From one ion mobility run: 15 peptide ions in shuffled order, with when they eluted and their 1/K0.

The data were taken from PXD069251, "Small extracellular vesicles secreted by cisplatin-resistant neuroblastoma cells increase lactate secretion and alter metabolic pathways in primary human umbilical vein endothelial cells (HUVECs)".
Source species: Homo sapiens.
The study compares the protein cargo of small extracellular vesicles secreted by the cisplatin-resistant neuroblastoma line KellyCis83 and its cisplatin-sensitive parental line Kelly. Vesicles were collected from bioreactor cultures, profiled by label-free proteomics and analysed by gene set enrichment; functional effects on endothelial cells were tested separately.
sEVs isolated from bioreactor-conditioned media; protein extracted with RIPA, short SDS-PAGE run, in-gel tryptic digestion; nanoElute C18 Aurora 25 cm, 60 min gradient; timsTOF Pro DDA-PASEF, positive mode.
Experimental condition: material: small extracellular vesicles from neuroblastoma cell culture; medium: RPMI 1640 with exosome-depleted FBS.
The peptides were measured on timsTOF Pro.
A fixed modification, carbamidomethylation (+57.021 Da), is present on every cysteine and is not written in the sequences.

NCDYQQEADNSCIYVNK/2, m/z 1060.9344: 22.1 min, 1/K0 1.145
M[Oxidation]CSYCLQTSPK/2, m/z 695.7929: 16.6 min, 1/K0 1.000
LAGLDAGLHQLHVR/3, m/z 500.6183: 28.3 min, 1/K0 0.825
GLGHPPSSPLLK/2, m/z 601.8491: 21.2 min, 1/K0 0.921
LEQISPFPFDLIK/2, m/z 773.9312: 55.4 min, 1/K0 1.020
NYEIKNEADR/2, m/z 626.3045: 10.6 min, 1/K0 0.931
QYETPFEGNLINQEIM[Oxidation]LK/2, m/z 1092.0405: 45.4 min, 1/K0 1.199
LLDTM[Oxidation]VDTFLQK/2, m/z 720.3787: 38.6 min, 1/K0 0.988
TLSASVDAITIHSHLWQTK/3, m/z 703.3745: 34.9 min, 1/K0 0.959
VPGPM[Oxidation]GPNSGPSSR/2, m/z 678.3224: 11.4 min, 1/K0 0.939
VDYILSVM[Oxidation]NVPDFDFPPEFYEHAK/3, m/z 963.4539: 53.5 min, 1/K0 1.001
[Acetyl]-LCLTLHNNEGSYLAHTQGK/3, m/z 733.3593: 30.2 min, 1/K0 0.983
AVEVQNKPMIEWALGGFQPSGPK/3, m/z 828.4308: 45.7 min, 1/K0 0.997
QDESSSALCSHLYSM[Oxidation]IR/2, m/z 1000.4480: 28.1 min, 1/K0 1.226
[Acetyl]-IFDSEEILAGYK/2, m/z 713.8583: 52.8 min, 1/K0 1.020